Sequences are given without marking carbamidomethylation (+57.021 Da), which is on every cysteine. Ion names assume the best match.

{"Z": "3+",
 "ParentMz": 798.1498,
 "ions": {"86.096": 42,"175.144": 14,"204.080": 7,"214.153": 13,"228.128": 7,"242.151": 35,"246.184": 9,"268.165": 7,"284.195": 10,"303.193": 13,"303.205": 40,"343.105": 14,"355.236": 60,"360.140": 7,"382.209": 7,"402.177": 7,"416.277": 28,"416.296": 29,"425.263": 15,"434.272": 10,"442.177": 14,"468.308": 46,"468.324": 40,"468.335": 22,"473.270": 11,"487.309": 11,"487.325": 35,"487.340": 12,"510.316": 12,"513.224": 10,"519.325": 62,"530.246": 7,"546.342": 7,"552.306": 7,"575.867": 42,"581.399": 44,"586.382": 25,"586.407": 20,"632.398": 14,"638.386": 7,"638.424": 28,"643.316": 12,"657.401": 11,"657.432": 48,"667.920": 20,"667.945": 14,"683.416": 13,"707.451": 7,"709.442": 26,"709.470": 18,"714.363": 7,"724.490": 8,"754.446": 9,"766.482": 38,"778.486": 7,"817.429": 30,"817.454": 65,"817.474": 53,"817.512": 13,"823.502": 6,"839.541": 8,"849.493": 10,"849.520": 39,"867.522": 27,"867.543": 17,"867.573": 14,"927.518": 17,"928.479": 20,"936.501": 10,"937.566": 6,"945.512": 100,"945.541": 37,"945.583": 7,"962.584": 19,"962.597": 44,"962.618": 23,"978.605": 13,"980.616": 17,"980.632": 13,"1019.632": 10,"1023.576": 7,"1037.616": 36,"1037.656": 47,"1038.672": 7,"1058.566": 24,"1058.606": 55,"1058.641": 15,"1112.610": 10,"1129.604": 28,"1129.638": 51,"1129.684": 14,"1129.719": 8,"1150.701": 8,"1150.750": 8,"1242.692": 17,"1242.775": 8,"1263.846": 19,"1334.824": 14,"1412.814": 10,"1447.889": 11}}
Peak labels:
immonium L/I 86.10
y(1) 175.14
a(2) 214.15
b(2) 242.15
y(2) 246.18
internal-IIG 284.20
y(3) 303.21
b(3) 355.24
b(4) 468.32
y(9)^2 473.27
y(5) 487.33
b(5) 581.40
y(6) 586.38
b(6) 638.42
y(7) 657.43
b(7) 709.47
b(8) 766.48
y(8) 817.45
b(9)-H2O 849.52
b(9) 867.52
y(9)-NH3 928.48
y(9) 945.51
b(10)-H2O 962.60
b(10) 980.62
b(11)-H2O 1019.63
b(11) 1037.62
y(10) 1058.61
y(11)-NH3 1112.61
y(11) 1129.64
b(12) 1150.70
b(14) 1334.82
y(14) 1412.81
Sequence: [+28.0313]-NVIIIGAGTIGLLAIQCAVALGAK[+28.0313]
How sure: 90%
Other contenders: none in contention
Elemental formula: C109H194N28O29S | Monoisotopic mass: 2391.4287 Da | Explained intensity: 48% | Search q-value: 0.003 | Source protein: Galactitol 1-phosphate 5-dehydrogenase (gatD, P0A9S4) | Species: Escherichia coli | Observed mass: 2391.428 Da

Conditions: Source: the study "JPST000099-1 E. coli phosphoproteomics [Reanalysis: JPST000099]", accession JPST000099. Sample source (organism): Escherichia coli. The digesting enzyme was trypsin. Spectra were acquired on TripleTOF 5600.